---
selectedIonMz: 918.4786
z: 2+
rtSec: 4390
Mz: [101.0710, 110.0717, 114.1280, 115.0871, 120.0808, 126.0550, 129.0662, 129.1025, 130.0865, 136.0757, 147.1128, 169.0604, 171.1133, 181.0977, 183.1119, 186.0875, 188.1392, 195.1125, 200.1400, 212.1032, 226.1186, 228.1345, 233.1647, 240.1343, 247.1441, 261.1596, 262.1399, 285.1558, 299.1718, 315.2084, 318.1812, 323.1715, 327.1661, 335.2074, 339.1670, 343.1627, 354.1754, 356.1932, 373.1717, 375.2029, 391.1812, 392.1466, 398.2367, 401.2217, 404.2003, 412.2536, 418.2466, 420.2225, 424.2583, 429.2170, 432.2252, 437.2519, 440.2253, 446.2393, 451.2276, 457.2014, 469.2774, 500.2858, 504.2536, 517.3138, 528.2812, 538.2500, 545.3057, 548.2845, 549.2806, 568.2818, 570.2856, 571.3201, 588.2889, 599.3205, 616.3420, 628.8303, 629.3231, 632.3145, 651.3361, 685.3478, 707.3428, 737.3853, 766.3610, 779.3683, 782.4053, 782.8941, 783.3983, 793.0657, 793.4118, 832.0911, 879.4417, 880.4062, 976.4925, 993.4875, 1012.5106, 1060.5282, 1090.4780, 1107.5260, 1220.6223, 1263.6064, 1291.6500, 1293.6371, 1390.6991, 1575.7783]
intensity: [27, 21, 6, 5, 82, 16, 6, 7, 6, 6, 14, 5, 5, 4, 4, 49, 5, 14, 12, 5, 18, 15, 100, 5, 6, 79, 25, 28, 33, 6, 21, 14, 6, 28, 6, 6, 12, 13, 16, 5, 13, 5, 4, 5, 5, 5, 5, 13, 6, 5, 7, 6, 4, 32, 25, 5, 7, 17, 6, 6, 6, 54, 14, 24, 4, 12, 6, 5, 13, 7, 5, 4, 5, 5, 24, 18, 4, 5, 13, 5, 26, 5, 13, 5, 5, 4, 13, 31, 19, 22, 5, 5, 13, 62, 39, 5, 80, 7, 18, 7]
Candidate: FLGQVAINLNDIFEDK - 0.99
Calculated mass: 1834.9465 Da
Error: -2.1 ppm
Backbone bonds with an ion: 14 of 15
From protein: Rab11 family-interacting protein 2 (Rab11fip2, G3XA57)
Residues: 97-112
Taxon: Mus musculus
Measured neutral mass: 1834.943 Da
Order not shown by the fragments: F1-L2
Annotation:
- 147.1128: y1
- 262.1399: y2
- 391.1812: y3
- 538.2500: y4
- 651.3361: y5
- 766.3610: y6
- 880.4062: y7
- 993.4875: y8
- 1107.5260: y9
- 1220.6223: y10
- 1291.6500: y11
- 261.1596: b2
- 318.1812: b3
- 446.2393: b4
- 545.3057: b5
- 616.3420: b6
- 129.1025: y1-18
- 130.0865: y1-17
- 373.1717: y3-18
- 429.2170: b4-17
- 528.2812: b5-17
- 599.3205: b6-17
- 233.1647: a2
- 418.2466: a4
- 517.3138: a5
- 171.1133: internal LG
- 186.0875: internal GQ
- 200.1400: internal QV-28
- 228.1345: internal QV
- 285.1558: internal GQV
- 299.1718: internal LGQ
- 343.1627: internal LND
- 356.1932: internal GQVA
- 392.1466: internal FED
- 398.2367: internal LGQV
- 412.2536: internal QVAI
- 457.2014: internal NLND
- 101.0710: Q immonium
- 120.0808: F immonium

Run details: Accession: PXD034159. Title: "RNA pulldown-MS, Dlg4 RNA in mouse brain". Organism of origin: Mus musculus. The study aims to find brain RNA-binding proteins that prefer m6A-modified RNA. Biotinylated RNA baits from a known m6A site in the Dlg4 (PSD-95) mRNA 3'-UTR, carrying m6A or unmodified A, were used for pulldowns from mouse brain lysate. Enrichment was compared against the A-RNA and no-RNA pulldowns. Peptides were generated by digestion with trypsin. The mass spectrometer used for acquisition was Q Exactive HF.